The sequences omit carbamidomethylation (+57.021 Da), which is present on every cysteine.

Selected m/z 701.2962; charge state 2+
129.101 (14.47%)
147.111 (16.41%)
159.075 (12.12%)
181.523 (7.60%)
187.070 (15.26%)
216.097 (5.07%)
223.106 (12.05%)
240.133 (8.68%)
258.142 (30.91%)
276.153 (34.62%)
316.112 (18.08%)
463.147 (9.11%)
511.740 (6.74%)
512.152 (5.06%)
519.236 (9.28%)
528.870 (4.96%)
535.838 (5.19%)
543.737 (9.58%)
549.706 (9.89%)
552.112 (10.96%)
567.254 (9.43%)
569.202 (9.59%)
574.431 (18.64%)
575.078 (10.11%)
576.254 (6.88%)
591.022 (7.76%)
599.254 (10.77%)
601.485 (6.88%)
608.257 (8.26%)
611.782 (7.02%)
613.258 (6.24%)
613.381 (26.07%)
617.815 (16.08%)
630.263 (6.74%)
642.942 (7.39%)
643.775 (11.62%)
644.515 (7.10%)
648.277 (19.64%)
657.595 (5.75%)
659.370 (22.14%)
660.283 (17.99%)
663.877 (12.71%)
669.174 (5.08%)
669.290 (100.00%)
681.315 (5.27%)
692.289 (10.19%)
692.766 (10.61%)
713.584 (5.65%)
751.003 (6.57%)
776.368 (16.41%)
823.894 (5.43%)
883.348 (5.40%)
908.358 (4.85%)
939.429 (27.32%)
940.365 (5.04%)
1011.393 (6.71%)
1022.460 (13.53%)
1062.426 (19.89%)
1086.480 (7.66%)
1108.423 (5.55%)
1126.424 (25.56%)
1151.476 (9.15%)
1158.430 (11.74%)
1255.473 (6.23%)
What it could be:
  DAEM[+15.9949]YKEQDEK (confident, 99%)
PTMs: oxidation on M4
Monoisotopic mass: 1400.5766 Da
Cleavages seen: 10 of 10
Source protein: Heat shock protein (TGME49_251780, A0A125YYP6)
Taxon: Toxoplasma gondii
Residues whose order the peaks leave open: none
Annotation:
129.101,y1-H2O
147.111,y1
159.075,a2
187.070,b2
258.142,y2-H2O
276.153,y2
316.112,b3
463.147,b4
511.740,y8-CH4SO^2
519.236,y4
543.737,y8^2
599.254,y9-H2O^2
608.257,y9^2
630.263,y5-H2O
643.775,y10^2
648.277,y5
669.290,prec-CH4SO^2
692.289,prec-H2O^2
776.368,y6
883.348,b7
939.429,y7
1011.393,b8
1062.426,b9-CH4SO
1086.480,y8
1108.423,b9-H2O
1126.424,b9
1255.473,b10

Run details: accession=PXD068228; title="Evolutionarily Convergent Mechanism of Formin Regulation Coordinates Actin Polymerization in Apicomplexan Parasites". The biological source of the sample is Toxoplasma gondii ME49. Sample conditions: strain: ME49; extract: in-gel tryptic digest. Digestion was done with trypsin. These spectra were measured on Orbitrap Eclipse.